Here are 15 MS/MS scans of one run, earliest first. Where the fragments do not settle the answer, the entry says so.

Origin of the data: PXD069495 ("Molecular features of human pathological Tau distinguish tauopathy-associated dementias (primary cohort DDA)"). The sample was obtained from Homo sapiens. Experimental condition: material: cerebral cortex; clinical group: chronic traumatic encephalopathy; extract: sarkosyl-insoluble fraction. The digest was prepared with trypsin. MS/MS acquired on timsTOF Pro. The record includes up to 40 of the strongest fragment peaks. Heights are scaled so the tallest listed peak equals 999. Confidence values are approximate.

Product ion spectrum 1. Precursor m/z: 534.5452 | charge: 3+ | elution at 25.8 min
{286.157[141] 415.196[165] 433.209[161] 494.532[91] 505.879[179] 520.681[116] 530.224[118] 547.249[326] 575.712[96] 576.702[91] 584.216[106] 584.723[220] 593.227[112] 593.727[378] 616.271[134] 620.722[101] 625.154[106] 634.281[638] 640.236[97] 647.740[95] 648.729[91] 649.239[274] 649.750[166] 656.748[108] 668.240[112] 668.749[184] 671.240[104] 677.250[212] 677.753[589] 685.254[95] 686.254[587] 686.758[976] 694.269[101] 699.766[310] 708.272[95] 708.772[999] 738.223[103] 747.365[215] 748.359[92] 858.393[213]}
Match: SVTEQGAELSNEER with an iron(III) ion in place of three protons (+52.911 Da) (unlocalised)
Probability correct: 40%
Observed mass: 1600.614 Da
Annotated peaks:
y2-H2O 286.16
y3-H2O 415.20
y3 433.21
y9-NH3 2+ 520.68
y4-NH3 530.22
y4 547.25
y10-H2O 2+ 584.22
y10 2+ 593.23
y5-H2O 616.27
y5 634.28
y11-H2O 2+ 648.73
y11-NH3 2+ 649.24
y12-NH3 2+ 699.77
y12 2+ 708.27
y6 747.37

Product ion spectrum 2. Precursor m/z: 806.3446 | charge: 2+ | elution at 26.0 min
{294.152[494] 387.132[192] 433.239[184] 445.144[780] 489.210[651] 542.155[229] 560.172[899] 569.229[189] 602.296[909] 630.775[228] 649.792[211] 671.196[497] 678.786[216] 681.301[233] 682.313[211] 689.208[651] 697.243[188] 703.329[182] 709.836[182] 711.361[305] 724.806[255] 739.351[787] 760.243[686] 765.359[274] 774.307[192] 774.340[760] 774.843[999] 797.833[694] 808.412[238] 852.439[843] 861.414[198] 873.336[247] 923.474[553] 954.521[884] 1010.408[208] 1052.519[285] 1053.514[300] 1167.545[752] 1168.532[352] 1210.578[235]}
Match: YSTHLHLAEDC[Trioxidation]M[Oxidation]K
Probability correct: 90%
Calculated mass: 1610.6705 Da | Precursor error: +2.6 ppm | Matched intensity: 66% | Backbone bonds with an ion: 11 of 12 | Protein's organism: Homo sapiens | Observed mass: 1610.675 Da
Annotated peaks:
y2 294.15
y3 445.14
b4 489.21
y4-H2O 542.16
y4 560.17
b5 602.30
y10 2+ 630.78
y5-H2O 671.20
y11 2+ 681.30
y5 689.21
a6 711.36
y12 2+ 724.81
b6 739.35
y6 760.24
prec-NH3 2+ 797.83
b7 852.44
y7 873.34
b8 923.47
y8 1010.41
b9 1052.52
b9 M+1 1053.51
b10 1167.55

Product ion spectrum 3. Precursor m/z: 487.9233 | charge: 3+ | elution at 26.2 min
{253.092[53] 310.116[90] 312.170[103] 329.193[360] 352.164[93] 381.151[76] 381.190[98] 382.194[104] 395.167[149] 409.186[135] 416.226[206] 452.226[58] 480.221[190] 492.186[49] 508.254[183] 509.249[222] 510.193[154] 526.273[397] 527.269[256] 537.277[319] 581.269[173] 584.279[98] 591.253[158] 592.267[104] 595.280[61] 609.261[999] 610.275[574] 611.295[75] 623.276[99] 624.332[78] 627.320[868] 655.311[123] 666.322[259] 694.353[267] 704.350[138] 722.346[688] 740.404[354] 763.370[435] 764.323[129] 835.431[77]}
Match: VDHGAEIITQS[Dehydrated]PGR
Probability correct: 70%
Observed mass: 1460.748 Da
Annotated peaks:
internal-DH 253.09
internal-DHG 310.12
y3-NH3 312.17
y3 329.19
b3 352.16
internal-DHGA 381.15
y4-NH3 381.19
internal-HGAE 395.17
b4 409.19
a5 452.23
b5 480.22
y5-NH3 509.25
y5 526.27
a6 581.27
b6-H2O 591.25
b6 609.26
y12 2+ 624.33
y6 627.32
a7 694.35
b7 722.35
y7 740.40
b8 835.43

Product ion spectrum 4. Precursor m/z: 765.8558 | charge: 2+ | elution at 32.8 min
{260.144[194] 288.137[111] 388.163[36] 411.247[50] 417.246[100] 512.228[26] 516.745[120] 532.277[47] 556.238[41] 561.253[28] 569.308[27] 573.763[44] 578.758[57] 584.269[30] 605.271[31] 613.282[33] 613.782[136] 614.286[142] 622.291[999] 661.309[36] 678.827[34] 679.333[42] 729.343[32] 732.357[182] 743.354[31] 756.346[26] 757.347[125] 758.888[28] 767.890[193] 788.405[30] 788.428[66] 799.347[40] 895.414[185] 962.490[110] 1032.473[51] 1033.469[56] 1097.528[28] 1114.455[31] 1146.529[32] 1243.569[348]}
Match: C[Propionamide]IPNHYAEDLER
Probability correct: 99%
Calculated mass: 1529.6933 Da | Precursor error: +2.5 ppm | Matched intensity: 79% | Backbone bonds with an ion: 10 of 11 | Protein's organism: Homo sapiens | Observed mass: 1529.697 Da | Cleavage: one end was not made by the enzyme
Annotated peaks:
a2 260.14
b2 288.14
y3 417.25
internal-PNHY 512.23
y8 2+ 516.75
y4 532.28
y9 2+ 573.76
b10-H2O 2+ 605.27
y10-H2O 2+ 613.28
y10-NH3 2+ 613.78
b10 2+ 614.29
y10 2+ 622.29
y5 661.31
y11 2+ 678.83
y11 2+ M+1 679.33
y6 732.36
prec-NH3 2+ 757.35
b6 799.35
y7 895.41
y8 1032.47
y8 M+1 1033.47
b9 1114.46
y9 1146.53
y10 1243.57

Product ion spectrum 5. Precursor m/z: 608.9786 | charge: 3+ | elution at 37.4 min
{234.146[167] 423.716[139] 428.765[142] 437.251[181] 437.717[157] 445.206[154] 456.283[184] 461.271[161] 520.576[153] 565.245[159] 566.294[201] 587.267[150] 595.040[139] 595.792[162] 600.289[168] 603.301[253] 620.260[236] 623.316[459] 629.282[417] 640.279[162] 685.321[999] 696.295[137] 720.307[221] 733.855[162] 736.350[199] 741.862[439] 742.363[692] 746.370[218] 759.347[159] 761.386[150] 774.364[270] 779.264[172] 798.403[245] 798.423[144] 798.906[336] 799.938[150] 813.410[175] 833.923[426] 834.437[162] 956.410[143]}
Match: SAALLLQN[Deamidated]DHNADVQSK
Probability correct: 65%
Other possibilities: SAALLLQ[Deamidated]NDHNADVQSK (confidence 20%)
The peaks do not settle the modification site.
Protein's organism: Homo sapiens | Observed mass: 1823.914 Da
Annotated peaks, assuming the first:
y2 234.15
b5 456.28
y4 461.27
prec-NH3 3+ 603.30
y11-NH3 2+ 620.26
y12 2+ 685.32
y13 2+ 741.86
y13 2+ M+1 742.36
y7 761.39
y14 2+ 798.40
y14 2+ M+1 798.91
y15 2+ 833.92

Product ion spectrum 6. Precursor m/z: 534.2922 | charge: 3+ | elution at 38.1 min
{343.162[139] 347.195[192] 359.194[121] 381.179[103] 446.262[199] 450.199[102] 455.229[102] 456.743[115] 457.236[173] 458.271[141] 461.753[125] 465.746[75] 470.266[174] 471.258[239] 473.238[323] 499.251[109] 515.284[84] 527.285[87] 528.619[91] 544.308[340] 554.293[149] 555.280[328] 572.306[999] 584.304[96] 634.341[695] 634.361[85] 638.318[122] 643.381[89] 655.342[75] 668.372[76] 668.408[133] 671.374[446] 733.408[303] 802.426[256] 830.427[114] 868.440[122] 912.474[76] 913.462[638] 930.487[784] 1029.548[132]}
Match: TKENVVQS[Dehydrated]VTSVAEK
Probability correct: 90%
Calculated mass: 1599.8468 Da | Precursor error: +5.0 ppm | Matched intensity: 82% | Backbone bonds with an ion: 9 of 14 | Protein's organism: Homo sapiens | Observed mass: 1599.855 Da
Annotated peaks:
internal-ENV 343.16
y3 347.20
b3 359.19
y4 446.26
b4-H2O 455.23
y9-H2O 2+ 456.74
y9-NH3 2+ 457.24
y9 2+ 465.75
internal-KENV 471.26
b4 473.24
y10 2+ 515.28
prec-NH3 3+ 528.62
a5 544.31
b5-H2O 554.29
b5-NH3 555.28
b5 572.31
y6 634.34
a6 643.38
b6 671.37
y7 733.41
y8 802.43
b8 868.44
y9-H2O 912.47
y9-NH3 913.46
y9 930.49
y10 1029.55

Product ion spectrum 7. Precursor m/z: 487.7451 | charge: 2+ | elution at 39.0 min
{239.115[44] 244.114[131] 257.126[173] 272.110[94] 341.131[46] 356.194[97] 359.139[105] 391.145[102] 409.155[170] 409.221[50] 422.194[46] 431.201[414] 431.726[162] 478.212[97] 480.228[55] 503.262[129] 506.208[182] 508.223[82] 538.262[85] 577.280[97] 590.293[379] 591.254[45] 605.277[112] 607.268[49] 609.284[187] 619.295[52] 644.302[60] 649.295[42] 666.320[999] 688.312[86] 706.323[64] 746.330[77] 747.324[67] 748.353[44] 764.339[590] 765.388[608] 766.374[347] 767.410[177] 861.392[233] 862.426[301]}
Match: LPC[Propionamide]SFVTH
Probability correct: 99%
Calculated mass: 973.4691 Da | Precursor error: +6.7 ppm | Matched intensity: 45% | Backbone bonds with an ion: 6 of 7 | Observed mass: 973.476 Da | Cleavage: one end was not made by the enzyme
Annotated peaks:
y2-H2O 239.12
y2 257.13
internal-PC[Propionamide]S-H2O 341.13
y3 356.19
internal-PC[Propionamide]S 359.14
internal-C[Propionamide]SF-H2O 391.15
internal-C[Propionamide]SF 409.16
y7-H2O 2+ 422.19
y7 2+ 431.20
y4 503.26
internal-PC[Propionamide]SF 506.21
internal-C[Propionamide]SFV 508.22
y5 590.29
internal-PC[Propionamide]SFV 605.28
b5 619.30
internal-PC[Propionamide]SFVT 706.32
y6-H2O 746.33
y6 764.34
y7 861.39

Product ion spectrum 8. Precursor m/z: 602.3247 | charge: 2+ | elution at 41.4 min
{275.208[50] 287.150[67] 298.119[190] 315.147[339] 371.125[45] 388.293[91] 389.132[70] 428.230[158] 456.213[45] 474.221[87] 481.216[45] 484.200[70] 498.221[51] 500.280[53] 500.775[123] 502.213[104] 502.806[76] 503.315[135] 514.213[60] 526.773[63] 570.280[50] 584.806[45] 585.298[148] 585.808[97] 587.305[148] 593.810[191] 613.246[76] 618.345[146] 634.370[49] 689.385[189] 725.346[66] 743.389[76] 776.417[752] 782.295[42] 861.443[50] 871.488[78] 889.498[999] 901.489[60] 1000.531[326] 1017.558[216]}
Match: WQLSADDLKK
Probability correct: 99%
Calculated mass: 1202.6295 Da | Precursor error: +4.4 ppm | Matched intensity: 73% | Backbone bonds with an ion: 8 of 9 | Protein's organism: Homo sapiens | Observed mass: 1202.635 Da | Cleavage: one end was not made by the enzyme
Annotated peaks:
y2 275.21
a2 287.15
b2-NH3 298.12
b2 315.15
y3 388.29
internal-SADD 389.13
b3 428.23
y9-H2O 2+ 500.28
y9-NH3 2+ 500.78
y4 503.32
prec-NH3 2+ 593.81
y5 618.35
y6 689.39
y7 776.42
y8-H2O 871.49
y8 889.50
y9-NH3 1000.53
y9 1017.56

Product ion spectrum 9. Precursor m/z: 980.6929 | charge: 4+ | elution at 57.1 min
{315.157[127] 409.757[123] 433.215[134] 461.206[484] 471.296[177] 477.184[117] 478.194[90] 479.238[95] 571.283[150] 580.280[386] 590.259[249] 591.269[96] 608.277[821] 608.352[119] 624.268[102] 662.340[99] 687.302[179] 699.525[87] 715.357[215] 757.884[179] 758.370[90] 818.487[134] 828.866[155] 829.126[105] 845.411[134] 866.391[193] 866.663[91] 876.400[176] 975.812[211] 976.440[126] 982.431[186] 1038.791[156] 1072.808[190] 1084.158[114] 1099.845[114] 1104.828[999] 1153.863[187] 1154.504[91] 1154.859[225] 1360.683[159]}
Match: no reliable match
Observed mass: 3918.742 Da

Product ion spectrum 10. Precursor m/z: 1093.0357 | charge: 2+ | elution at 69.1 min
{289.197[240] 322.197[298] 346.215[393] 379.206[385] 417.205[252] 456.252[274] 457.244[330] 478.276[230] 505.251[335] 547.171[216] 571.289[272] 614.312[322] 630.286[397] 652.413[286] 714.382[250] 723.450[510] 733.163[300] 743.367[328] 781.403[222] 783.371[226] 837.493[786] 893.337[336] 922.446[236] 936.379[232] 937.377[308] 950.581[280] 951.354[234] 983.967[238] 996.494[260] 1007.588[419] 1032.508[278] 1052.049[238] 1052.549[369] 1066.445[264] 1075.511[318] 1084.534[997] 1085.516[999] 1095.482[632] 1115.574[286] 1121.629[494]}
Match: GGIDINTC[Trioxidation]NQNGLNALHLAAK
Probability correct: 35%
Observed mass: 2184.057 Da
Annotated peaks:
b5 456.25
y6 652.41
y7 723.45
y8 837.49
b9 936.38
y9 950.58
y10 1007.59
prec-NH3 2+ 1084.53
y11 1121.63

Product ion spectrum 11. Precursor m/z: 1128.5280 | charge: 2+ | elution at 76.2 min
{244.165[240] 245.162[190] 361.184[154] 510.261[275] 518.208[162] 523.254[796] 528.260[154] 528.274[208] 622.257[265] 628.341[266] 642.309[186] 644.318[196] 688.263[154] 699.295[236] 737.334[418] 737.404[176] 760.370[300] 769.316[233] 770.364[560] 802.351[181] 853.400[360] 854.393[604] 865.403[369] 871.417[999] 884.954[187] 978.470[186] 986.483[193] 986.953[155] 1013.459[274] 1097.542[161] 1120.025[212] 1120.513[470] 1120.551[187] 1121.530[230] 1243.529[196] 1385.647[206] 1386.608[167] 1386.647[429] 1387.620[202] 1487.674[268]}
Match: DGLLENQTPEFFQDVC[Trioxidation]KPK
Probability correct: 35%
Observed mass: 2255.041 Da
Annotated peaks:
y2 244.17
b5-H2O 510.26
y4 523.25
b5 528.26
b6 642.31
b7 770.36
b8-H2O 853.40
b8-NH3 854.39
y7 865.40
b8 871.42
prec-NH3 2+ 1120.03
y11 1385.65

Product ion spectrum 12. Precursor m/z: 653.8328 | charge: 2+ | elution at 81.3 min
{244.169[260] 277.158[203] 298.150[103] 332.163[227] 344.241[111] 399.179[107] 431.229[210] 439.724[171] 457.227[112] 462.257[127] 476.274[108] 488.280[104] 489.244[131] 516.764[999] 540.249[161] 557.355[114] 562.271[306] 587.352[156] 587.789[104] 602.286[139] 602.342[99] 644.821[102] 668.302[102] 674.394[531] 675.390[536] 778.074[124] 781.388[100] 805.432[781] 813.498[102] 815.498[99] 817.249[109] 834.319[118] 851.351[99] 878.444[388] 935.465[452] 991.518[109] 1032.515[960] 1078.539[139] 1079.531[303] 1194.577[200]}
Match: IDSWMSIMVPK
Probability correct: 99%
Calculated mass: 1305.6461 Da | Precursor error: +3.8 ppm | Matched intensity: 25% | Backbone bonds with an ion: 6 of 10 | Protein's organism: Homo sapiens | Observed mass: 1305.651 Da | Cleavage: one end was not made by the enzyme
Annotated peaks:
y2 244.17
internal-MSI 332.16
y5 587.35
prec-H2O 2+ 644.82
y6 674.39
y7 805.43
y8 991.52
y9 1078.54

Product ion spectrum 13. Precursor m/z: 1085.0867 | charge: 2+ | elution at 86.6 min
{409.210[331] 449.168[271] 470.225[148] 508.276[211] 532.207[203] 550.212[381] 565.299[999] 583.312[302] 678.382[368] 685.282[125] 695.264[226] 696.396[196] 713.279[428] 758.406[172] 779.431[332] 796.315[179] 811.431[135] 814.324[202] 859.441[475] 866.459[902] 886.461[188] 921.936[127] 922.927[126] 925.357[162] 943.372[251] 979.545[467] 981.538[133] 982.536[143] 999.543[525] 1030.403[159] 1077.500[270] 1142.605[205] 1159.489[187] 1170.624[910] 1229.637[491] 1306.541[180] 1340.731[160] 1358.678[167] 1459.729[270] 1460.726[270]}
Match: ASSIVAQTAGIPTLPWSGSGLR
Probability correct: 60%
Observed mass: 2168.159 Da
Annotated peaks:
b8 758.41
b9-H2O 811.43
y8 859.44
b10 886.46
b11-H2O 981.54
b11-H2O M+1 982.54
b11 999.54
y11 1170.62
y13 1340.73

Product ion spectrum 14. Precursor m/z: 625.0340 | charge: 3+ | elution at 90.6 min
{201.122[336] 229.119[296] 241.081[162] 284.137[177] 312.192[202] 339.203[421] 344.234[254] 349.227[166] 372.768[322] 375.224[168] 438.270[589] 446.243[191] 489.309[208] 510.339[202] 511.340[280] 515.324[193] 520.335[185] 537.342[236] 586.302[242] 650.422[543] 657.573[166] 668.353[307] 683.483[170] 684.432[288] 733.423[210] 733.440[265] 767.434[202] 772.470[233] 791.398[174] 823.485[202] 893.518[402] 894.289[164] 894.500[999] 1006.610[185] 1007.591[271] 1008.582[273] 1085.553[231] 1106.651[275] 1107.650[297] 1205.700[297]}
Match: DITPLQVVLPN[Deamidated]TALHLK
Probability correct: 80%
Observed mass: 1872.080 Da
Annotated peaks:
a2 201.12
b2 229.12
internal-ITP 312.19
internal-PLQ 339.20
internal-PLQV 438.27
y4 510.34
internal-PLQVV 537.34
internal-PLQVVL 650.42
b6 668.35
b7 767.43
y14 2+ 772.47
y8 894.50
y9 1007.59
y10 1106.65
y10 M+1 1107.65

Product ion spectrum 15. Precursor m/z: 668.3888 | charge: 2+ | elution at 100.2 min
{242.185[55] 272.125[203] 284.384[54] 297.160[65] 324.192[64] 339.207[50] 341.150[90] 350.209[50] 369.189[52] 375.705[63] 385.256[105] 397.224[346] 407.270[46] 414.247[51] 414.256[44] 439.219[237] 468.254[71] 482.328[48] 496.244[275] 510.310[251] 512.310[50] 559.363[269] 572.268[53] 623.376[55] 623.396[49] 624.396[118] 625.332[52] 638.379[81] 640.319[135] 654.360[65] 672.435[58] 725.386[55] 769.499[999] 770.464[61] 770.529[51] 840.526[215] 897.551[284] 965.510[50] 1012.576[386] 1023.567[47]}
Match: [Glu->pyro-Glu]-ELVDGAPLWLLK
Probability correct: 75%
Observed mass: 1334.763 Da
Annotated peaks:
y2-H2O 242.19
internal-VDG 272.13
b3 324.19
y6 2+ 385.26
internal-PLW 397.22
b4 439.22
b5 496.24
internal-PLWL 510.31
y4 559.36
internal-PLWLL 623.40
y5 672.44
y6 769.50
y7 840.53
y8 897.55
y9 1012.58